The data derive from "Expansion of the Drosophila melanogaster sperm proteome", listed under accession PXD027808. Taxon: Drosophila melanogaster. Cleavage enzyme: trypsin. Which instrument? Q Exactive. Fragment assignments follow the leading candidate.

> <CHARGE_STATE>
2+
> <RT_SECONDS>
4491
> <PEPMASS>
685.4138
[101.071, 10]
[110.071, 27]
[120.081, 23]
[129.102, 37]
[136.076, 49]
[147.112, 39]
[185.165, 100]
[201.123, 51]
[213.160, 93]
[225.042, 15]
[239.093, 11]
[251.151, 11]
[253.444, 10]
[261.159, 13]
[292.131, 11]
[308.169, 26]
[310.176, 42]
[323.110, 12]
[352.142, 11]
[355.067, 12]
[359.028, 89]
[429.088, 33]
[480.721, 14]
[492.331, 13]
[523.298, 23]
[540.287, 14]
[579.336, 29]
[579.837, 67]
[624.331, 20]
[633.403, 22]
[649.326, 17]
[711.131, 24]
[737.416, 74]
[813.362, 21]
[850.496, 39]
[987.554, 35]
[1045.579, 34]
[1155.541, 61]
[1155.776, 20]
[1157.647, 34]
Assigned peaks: {"147.112": "y1+", "310.176": "y2+", "624.331": "y5+", "737.416": "y6+", "850.496": "y7+", "987.554": "y8+", "1157.647": "y10+", "579.336": "y10++", "213.160": "b2+", "633.403": "b6+", "129.102": "y1-H2O+", "185.165": "a2+", "201.123": "int. LS", "308.169": "int. LGH", "101.071": "imm. Q", "110.071": "imm. H", "136.076": "imm. Y"}
Call: VLLGHLLSVQYK [very high]
PTMs: none
Elemental formula: C65H108N16O16
Theoretical neutral mass: 1368.8129 Da
Precursor error: +0.1 ppm
Matched intensity: 56%
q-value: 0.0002
Source protein: Male fertility factor kl3 (kl-3, A8Y5B7)
Protein's organism: Drosophila melanogaster
Observed mass: 1368.813 Da